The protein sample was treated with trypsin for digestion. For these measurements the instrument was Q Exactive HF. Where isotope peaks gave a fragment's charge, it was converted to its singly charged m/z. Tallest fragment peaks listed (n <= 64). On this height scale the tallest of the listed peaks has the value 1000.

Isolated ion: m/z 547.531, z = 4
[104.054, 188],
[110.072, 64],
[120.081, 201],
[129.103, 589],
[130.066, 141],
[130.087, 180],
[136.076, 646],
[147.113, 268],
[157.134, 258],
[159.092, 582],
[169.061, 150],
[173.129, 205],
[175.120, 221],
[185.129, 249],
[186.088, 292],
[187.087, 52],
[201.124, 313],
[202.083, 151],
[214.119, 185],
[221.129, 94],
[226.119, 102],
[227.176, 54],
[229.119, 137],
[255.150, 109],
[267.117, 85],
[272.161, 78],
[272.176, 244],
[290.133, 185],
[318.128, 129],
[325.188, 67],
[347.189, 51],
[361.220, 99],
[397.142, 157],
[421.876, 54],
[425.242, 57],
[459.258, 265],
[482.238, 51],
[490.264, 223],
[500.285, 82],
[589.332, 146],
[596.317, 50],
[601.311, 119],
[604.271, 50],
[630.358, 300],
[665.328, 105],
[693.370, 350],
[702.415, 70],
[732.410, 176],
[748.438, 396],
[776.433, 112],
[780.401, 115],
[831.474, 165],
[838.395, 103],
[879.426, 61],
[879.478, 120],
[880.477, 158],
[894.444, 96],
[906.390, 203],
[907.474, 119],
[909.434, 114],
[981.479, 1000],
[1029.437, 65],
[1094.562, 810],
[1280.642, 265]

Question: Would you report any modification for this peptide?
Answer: No modifications to list.

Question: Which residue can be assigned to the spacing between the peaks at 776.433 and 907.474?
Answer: The spacing of 131.041 matches methionine (M), whose residue mass is 131.040.

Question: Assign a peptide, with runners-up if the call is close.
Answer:
#1 KKQDLYMWLSNSPHGPSAK [99%]

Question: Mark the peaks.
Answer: y10 at 981.48 | y11 at 1094.56 | immonium Y at 136.08 | b2^2 at 129.10 | immonium W at 159.09 | a6 at 748.44 | y7 at 693.37 | y2-17 at 201.12 | y1 at 147.11 | y5 at 459.26 | y12 at 1280.64 | immonium M at 104.05 | internal MW-28 at 290.13 | y1-17 at 130.09 | internal SN at 202.08 | internal DL at 229.12 | internal MW at 318.13 | a7 at 879.48 | b7 at 907.47 | y8 at 780.40 | b6 at 776.43 | y9 at 894.44 | y5-18^2 at 221.13 | b4 at 500.29 | immonium H at 110.07 | y7^2 at 347.19 | y10-18^2 at 482.24 | y6 at 596.32

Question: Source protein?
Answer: Ribosome biogenesis protein BRX1 homolog (Brix1, Q9DCA5), residues 122 to 140.

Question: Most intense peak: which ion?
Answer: The annotation at m/z 981.479 is y10, which stands for the last 10 residues (SNSPHGPSAK), charge 1+.

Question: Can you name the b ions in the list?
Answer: b2, b4, b6 and b7.